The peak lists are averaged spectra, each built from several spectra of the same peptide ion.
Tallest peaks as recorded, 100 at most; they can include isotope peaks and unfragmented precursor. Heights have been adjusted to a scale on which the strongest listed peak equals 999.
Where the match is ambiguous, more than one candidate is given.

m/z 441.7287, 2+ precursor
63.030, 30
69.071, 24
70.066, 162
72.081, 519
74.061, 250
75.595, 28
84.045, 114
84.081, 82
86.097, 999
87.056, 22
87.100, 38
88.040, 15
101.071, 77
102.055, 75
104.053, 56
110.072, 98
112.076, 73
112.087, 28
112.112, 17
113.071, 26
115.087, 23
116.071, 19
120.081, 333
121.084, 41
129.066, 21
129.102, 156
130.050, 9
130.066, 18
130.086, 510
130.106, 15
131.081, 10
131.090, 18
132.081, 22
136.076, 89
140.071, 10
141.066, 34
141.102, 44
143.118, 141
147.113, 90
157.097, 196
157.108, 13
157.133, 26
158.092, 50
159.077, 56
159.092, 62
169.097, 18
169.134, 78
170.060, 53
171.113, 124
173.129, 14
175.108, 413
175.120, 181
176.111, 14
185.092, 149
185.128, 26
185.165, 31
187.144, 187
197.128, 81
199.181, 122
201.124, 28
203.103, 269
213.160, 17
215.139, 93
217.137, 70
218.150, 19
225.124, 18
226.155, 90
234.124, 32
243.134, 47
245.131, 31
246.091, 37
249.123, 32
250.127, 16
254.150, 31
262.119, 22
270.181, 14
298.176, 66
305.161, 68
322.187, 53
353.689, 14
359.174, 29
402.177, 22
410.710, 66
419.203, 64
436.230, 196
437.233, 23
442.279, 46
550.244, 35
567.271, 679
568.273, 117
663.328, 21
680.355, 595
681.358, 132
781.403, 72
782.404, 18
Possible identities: {"TTIMNFR": "high"}
Molecular formula: C38H63N11O11S
Matched intensity: 59%
Bonds covered: 6 of 6
Labelled peaks: y1+ +R 175.120, y2+ +F 322.187, y3+ +N 436.230, y4+ +M 567.271, y5+ +I 680.355, y6+ +T 781.403, b2+ +TT 203.103, y1-H2O+ 157.108, y1-NH3+ 158.092, y2-NH3+ 305.161, y3-NH3+ 419.203, y4-NH3+ 550.244, y5-NH3+ 663.328, b2-H2O+ 185.092, b3-H2O+ 298.176, a1+ 74.061, a2+ 175.108, internal TI-CO 187.144, internal TI-H2O 197.128, internal TI 215.139, internal IM-CO 217.137, internal NF-CO 234.124, internal IM 245.131, internal MN 246.091, internal NF 262.119, internal IMN 359.174, imm(L/I) 86.097, imm(N) 87.056, imm(M) 104.053, imm(R-NH3) 112.087, imm(F) 120.081, imm(L/I) M+1 87.100, imm(F) M+1 121.084, a2+ M+1 176.111, y3+ M+1 437.233, y4+ M+1 568.273, y5+ M+1 681.358, y6+ M+1 782.404

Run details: The sample analysed here came from Escherichia coli. Tandem mass spectra were obtained by HCD.